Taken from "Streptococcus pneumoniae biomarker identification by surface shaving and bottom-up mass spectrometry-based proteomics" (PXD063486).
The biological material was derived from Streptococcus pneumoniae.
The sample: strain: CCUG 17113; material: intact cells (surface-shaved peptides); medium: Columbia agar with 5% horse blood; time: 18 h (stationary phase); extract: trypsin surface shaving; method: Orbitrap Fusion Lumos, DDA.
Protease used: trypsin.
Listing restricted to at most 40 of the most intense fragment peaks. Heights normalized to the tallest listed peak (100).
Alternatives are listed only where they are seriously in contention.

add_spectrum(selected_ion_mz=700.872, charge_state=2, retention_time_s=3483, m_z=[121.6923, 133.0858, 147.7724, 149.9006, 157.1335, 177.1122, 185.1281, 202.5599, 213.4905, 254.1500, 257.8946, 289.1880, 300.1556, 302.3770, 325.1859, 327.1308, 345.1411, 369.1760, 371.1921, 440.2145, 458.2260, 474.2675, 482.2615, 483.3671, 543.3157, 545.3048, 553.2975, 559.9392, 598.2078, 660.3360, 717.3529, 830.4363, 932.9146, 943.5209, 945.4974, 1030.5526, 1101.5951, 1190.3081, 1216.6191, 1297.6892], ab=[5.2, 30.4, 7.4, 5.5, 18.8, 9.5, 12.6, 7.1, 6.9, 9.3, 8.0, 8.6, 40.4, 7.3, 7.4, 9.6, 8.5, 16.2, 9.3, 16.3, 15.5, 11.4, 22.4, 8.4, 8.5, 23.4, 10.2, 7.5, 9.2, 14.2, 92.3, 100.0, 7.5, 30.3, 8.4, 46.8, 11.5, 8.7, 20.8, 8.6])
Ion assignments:
y3 +AAK: 289.1880
y5 +GQ: 474.2675
y6 +A: 545.3048
y7 +D: 660.3360
y8 +G: 717.3529
y9 +L: 830.4363
y10 +I: 943.5209
y11 +S: 1030.5526
y12 +A: 1101.5951
y13 +D: 1216.6191
b2 +AL: 185.1281
b3 +D: 300.1556
b4 +A: 371.1921
b5 +S: 458.2260
b5-18: 440.2145
b6-18: 553.2975
a2: 157.1335
Peptide matches: {"ALDASILGDAGQAAK": "confident"}
Mods: none | Calculated mass: 1399.7307 Da | Explained intensity: 68% | Cleavages seen: 10 of 14 | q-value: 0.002 | Source protein: Pyruvate oxidase (spxB, Q54970) | Position in protein: 311-325 | Organism: Streptococcus pneumoniae | Specificity: one end was not made by the enzyme | Order taken from the database: A1-L2, G11-Q12, A13-K15